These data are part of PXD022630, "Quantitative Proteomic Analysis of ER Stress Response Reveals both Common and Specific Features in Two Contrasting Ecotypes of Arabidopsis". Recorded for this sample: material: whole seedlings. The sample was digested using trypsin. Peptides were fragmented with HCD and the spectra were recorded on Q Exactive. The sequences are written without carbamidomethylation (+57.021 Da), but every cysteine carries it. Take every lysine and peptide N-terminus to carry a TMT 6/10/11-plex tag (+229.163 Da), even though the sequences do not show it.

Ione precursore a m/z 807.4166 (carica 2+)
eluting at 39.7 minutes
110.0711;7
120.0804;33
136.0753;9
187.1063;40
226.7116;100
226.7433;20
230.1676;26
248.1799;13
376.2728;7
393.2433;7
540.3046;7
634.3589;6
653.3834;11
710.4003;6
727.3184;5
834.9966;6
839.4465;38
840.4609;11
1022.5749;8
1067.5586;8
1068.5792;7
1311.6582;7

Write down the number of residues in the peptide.
13 residues in total.

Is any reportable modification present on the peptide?
No modification to report.

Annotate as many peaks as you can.
120.08 -> F immonium, 136.08 -> Y immonium, 187.11 -> y2, 230.17 -> intact tag, 540.30 -> b2, 653.38 -> b3, 710.40 -> b4, 839.45 -> b5, 840.46 -> b5 13C, 1067.56 -> b7, 1068.58 -> b7 13C

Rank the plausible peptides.
YFIGEIDSSSVPA, probability 0.99

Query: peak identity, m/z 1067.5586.
Identity of m/z 1067.5586: b7 - the first 7 residues (YFIGEID), charge 1+.